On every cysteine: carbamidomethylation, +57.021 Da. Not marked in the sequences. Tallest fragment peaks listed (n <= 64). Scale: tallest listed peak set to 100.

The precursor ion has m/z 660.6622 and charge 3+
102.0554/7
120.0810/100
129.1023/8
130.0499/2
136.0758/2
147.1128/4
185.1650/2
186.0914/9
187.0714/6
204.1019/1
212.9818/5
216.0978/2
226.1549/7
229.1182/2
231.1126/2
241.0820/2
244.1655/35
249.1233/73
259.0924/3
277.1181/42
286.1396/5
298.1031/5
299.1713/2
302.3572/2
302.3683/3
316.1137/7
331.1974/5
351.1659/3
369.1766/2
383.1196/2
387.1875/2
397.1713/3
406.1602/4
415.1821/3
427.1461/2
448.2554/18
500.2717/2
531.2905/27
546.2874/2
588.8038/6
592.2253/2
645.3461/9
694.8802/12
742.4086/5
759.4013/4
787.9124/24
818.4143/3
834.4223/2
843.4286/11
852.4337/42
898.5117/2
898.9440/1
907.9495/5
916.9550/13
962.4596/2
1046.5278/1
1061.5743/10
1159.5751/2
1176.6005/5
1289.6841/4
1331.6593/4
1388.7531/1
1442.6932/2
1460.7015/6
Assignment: FEEGEVIDYRPVNTSPK
Estimated probability: 99%
Lower-ranked matches: n/a
PTMs: none | Chemical formula: C88H134N22O30 | Theoretical neutral mass: 1978.9636 Da | Share of listed intensity explained: 85% | Protein match: Succinate dehydrogenase flavoprotein subunit (sdhA, A0AAN5KTJ4) | Location: 561-577 | Species: Legionella pneumophila | Observed mass: 1978.965 Da | Stretches of unproven order: P11-V12, N13-T14
Assigned peaks:
102.06  imm(E)
120.08  imm(F)
129.10  y1-H2O
136.08  imm(Y)
147.11  y1
187.07  int. EG
216.10  int. NT
226.15  y2-H2O
229.12  int. EV
241.08  int. EE-H2O
244.17  y2
249.12  a2
259.09  int. EE
277.12  b2
286.14  int. GEV
298.10  int. EEG-H2O
316.11  int. EEG
331.20  y3
406.16  b3
415.18  int. EGEV
531.29  y9++
546.29  y5
588.80  y10++
592.23  b5
694.88  y12++
742.41  y7
759.40  y13++
787.91  y14++
843.43  y15-H2O++
852.43  y15++
898.51  y8
907.95  y16-H2O++
916.96  y16++
1061.57  y9
1159.58  y10-NH3
1176.60  y10
1289.68  y11
1388.75  y12

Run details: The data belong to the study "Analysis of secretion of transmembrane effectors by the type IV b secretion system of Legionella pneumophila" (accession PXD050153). Taxon: Legionella pneumophila. Enzyme: trypsin. Spectra were recorded on Q Exactive using HCD fragmentation.